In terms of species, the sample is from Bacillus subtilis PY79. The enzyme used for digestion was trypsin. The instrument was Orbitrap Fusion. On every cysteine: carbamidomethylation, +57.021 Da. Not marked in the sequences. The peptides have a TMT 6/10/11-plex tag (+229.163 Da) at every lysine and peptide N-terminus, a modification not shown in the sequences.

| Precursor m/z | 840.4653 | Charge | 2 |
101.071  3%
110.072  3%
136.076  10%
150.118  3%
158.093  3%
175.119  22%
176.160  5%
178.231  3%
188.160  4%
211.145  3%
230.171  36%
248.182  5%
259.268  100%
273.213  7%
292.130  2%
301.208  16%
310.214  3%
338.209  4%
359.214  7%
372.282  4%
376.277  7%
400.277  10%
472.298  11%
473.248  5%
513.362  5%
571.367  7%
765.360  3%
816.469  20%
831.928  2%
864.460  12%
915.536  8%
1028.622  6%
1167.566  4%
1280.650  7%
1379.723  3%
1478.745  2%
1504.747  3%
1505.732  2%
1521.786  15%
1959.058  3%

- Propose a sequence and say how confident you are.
    AVLTSDVLYQADR	99%

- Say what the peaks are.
  - imm Q, 101.071
- imm Y, 136.076
- y1-NH3+, 158.093
- y1+, 175.119
- whole tag, 230.171
- a1+, 273.213
- b1+, 301.208
- a2+, 372.282
- b2+, 400.277
- b3+, 513.362
- b6+, 816.469
- y7+, 864.460
- b7+, 915.536
- b8+, 1028.622
- y10+, 1167.566
- y11+, 1280.650
- y12+, 1379.723

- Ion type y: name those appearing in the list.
  y1, y7, y10, y11 and y12.

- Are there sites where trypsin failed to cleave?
  Count: 0.

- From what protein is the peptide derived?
  Uncharacterized protein YqiK (yqiK, P54527), residues 160 to 172.

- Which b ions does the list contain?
  b1, b2, b3, b6, b7 and b8.